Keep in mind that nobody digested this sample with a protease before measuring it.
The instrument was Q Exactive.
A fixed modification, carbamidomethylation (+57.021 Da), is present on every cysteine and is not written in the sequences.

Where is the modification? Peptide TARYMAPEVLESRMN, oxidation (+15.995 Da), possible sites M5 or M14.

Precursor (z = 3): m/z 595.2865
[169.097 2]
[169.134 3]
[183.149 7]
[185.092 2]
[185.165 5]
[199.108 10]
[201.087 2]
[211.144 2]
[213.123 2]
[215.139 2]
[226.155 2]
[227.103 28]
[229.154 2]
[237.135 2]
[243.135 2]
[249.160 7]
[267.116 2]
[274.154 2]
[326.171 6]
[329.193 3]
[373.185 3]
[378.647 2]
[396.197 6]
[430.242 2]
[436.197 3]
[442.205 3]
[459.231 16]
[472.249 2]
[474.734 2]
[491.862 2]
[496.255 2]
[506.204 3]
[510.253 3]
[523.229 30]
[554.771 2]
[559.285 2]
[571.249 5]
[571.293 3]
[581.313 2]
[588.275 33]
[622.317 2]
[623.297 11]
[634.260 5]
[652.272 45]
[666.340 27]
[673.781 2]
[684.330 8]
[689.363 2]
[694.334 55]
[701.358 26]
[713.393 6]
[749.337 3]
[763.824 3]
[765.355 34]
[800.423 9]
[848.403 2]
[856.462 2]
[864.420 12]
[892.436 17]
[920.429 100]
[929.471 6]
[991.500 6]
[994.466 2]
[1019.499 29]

For y5 at 652.272, b6 at 694.334 and b8 at 920.429, M14 gives a match and placement on M5 gives none. It sits on M14: TARYMAPEVLESRM[Oxidation]N.

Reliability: 99%
Identified fragments: int(AP) = 169.097, int(PE-CO) = 199.108, int(LE-CO) = 215.139, int(PE) = 227.103, int(LE) = 243.135, int(PEV) = 326.171, b3 = 329.193, int(ESR) = 373.185, b7++ = 396.197, y3 = 436.197, y4-CH4SO = 459.231, y4-NH3 = 506.204, b9++ = 510.253, y4 = 523.229, y5-CH4SO = 588.275, b11-H2O++ = 622.317, b5 = 623.297, y5-H2O = 634.260, y5 = 652.272, a6 = 666.340, b6 = 694.334, y6-CH4SO = 701.358, y6 = 765.355, y7-CH4SO = 800.423, y7 = 864.420, a8 = 892.436, b8 = 920.429, y8-CH4SO = 929.471, a9 = 991.500, b9 = 1019.499